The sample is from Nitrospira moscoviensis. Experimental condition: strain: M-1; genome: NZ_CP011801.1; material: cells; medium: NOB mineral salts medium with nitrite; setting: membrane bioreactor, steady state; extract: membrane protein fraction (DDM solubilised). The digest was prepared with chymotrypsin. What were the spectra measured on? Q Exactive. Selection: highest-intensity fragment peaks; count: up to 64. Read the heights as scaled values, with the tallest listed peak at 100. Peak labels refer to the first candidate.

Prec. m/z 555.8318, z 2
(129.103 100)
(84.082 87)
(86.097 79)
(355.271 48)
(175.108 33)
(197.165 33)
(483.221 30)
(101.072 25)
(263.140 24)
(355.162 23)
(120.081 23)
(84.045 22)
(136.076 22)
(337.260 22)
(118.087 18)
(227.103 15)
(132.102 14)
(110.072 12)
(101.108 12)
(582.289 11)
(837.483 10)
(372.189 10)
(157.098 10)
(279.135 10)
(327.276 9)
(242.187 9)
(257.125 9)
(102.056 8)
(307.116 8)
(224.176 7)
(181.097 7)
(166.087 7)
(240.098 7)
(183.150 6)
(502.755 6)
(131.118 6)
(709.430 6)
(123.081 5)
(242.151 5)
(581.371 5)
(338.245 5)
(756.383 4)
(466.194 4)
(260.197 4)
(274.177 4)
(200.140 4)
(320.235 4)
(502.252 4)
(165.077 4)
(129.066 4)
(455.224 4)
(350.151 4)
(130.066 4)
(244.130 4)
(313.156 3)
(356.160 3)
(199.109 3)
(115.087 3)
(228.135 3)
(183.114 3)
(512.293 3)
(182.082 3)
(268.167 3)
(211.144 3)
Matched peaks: 118.087 is y1, 175.108 is y2, 274.177 is y3, 756.383 is y7, 242.187 is b2, 355.271 is b3, 581.371 is b5, 709.430 is b6, 837.483 is b7, 157.098 is y2-H2O, 224.176 is b2-H2O, 337.260 is b3-H2O, 338.245 is b3-NH3, 101.108 is a1, 327.276 is a3, 355.162 is int. PEQ, 483.221 is int. PEQQ, 582.289 is int. PEQQV, 84.045 is imm(E-H2O), 84.082 is imm(K-NH3), 86.097 is imm(L/I), 101.072 is imm(Q), 102.056 is imm(E)
Potential peptides: {"KLIPEQQVGV": 0.99}
Theoretical neutral mass: 1109.6445 Da; Precursor mass error: +4.1 ppm; Matched intensity: 55%; Cleavages seen: 7 of 9; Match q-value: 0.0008; Protein: Chaperonin GroEL (groEL, A0A0K2G9S5); Protein positions: 429-438; Species: Nitrospira moscoviensis; Residues the ladder does not order: K1-L2, P4-E5